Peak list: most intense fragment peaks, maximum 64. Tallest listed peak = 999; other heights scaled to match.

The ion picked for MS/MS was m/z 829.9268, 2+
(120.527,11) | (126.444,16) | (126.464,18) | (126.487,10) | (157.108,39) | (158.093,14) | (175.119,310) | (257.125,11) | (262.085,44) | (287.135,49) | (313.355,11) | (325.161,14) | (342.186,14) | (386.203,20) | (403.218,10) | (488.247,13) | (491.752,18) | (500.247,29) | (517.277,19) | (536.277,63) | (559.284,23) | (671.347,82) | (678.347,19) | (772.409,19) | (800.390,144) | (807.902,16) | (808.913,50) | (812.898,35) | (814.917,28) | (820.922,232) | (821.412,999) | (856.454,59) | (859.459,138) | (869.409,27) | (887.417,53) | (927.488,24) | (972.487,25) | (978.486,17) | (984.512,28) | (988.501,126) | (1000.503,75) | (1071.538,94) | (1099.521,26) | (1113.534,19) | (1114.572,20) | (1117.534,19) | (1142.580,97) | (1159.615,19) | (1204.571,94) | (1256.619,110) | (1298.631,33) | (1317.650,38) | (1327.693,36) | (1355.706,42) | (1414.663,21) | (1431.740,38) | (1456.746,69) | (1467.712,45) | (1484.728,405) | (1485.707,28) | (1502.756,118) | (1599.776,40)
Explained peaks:
| m/z | ion |
|---|---|
| 175.119 | y1 +R |
| 517.277 | y4 +NVE |
| 859.459 | y8 |
| 988.501 | y9 +E |
| 1117.534 | y10 +E |
| 559.284 | y10 2+ |
| 1204.571 | y11 +S |
| 1317.650 | y12 +L |
| 1502.756 | y14 +AN |
| 342.186 | b3 +RAN |
| 671.347 | b6 +LSE |
| 800.390 | b7 +E |
| 887.417 | b8 +S |
| 1000.503 | b9 +L |
| 1071.538 | b10 +A |
| 536.277 | b10 2+ |
| 1142.580 | b11 +A |
| 1256.619 | b12 +N |
| 1355.706 | b13 +V |
| 678.347 | b13 2+ |
| 1484.728 | b14 +E |
| 157.108 | y1-H2O |
| 158.093 | y1-NH3 |
| 287.135 | y2-NH3 |
| 386.203 | y3-NH3 |
| 500.247 | y4-NH3 |
| 1099.521 | y10-H2O |
| 1414.663 | y13-NH3 |
| 1485.707 | y14-NH3 |
| 325.161 | b3-NH3 |
| 869.409 | b8-H2O |
| 491.752 | b9-H2O 2+ |
| 1467.712 | b14-NH3 |
| 1327.693 | a13 |
| 820.922 | p-H2O 2+ |
| 821.412 | p-NH3 2+ |
| 257.125 | internal AAN |
Best candidate: RANLSEESLAANVER
Confidence: 0.99
Other candidates: nothing close
Theoretical neutral mass: 1657.8384 Da | Error: +0.4 ppm | Share of listed intensity explained: 85% | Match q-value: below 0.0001 | Protein: 60S ribosomal protein L13 (SMACR_12601, A0A8S8ZXY5) | Neutral mass: 1657.839 Da | Residues whose order the peaks leave open: A2-N3

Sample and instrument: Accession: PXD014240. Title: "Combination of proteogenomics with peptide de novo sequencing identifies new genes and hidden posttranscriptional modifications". Origin (species): Sordaria macrospora. Conditions of this sample: strain: R19027 (wild type); genotype: wild type; genome: PRJNA391581; material: mycelium; time: 7 days; medium: BMM liquid medium; method: trypsin digestion, pH 8. For digestion, trypsin was used.